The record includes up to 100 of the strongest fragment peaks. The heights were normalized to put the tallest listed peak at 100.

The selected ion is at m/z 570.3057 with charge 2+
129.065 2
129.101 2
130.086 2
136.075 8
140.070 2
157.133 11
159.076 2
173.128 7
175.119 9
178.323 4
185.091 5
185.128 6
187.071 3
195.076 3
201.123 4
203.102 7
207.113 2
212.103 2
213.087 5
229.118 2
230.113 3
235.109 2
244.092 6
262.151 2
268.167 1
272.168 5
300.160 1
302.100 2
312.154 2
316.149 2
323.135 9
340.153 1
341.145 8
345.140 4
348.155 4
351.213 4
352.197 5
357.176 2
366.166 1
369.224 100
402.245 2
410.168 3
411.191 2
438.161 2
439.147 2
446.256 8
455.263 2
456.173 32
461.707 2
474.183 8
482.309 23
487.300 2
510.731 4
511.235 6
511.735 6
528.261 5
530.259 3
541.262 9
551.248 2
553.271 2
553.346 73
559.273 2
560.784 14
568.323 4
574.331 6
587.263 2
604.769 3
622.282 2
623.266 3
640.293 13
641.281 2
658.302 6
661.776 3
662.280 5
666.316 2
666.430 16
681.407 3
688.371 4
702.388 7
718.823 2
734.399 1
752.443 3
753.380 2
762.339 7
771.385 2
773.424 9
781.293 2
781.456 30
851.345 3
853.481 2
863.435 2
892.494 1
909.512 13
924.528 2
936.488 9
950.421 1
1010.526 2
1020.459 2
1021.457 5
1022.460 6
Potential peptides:
1) ETQDIALPPR (confidence 99%)
Mods: none; Elemental formula: C49H82N14O17; Monoisotopic mass: 1138.5982 Da; Intensity explained: 65%; Bond coverage: 8 of 9; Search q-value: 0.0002; Precursor neutral mass: 1138.597 Da
Matched peaks: {"internal IA-CO": 157.133, "y1": 175.119, "internal IA": 185.128, "internal DI-CO": 201.123, "a2": 203.102, "internal TQ-H2O": 212.103, "b2-H2O": 213.087, "internal DI": 229.118, "internal TQ": 230.113, "internal QD": 244.092, "y2": 272.168, "b3-H2O": 341.145, "internal TQD": 345.140, "y3-H2O": 351.213, "y3-NH3": 352.197, "internal QDI": 357.176, "y3": 369.224, "y8-H2O^2+": 446.256, "y8^2+": 455.263, "b4-H2O": 456.173, "b4": 474.183, "y4": 482.309, "y5": 553.346, "a5": 559.273, "b5": 587.263, "b6-H2O": 640.293, "b6-NH3": 641.281, "b6": 658.302, "y6": 666.430, "b7-H2O": 753.380, "b7": 771.385, "y7": 781.456, "y8-NH3": 892.494, "y8": 909.512}
Further peaks fit a co-eluting peptide: GSC(nem)HIGGNVATNAGGLR/3 at m/z 570.28, with y4 402.245, y7 688.371, b8 851.345, b9 950.421, b10 1021.457

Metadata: Species in the dataset: Yarrowia lipolytica and Rhodotorula toruloides. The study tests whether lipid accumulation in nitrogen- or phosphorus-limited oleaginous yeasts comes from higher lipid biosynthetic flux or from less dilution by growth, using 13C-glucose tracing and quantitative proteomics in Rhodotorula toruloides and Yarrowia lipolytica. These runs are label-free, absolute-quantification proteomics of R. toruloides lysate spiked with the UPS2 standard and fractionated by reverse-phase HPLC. Experimental condition: strain: IFO0880; material: cells; method: label-free data-dependent acquisition, Orbitrap Fusion Lumos. Proteins were cut into peptides with trypsin. The data were collected using HCD fragmentation.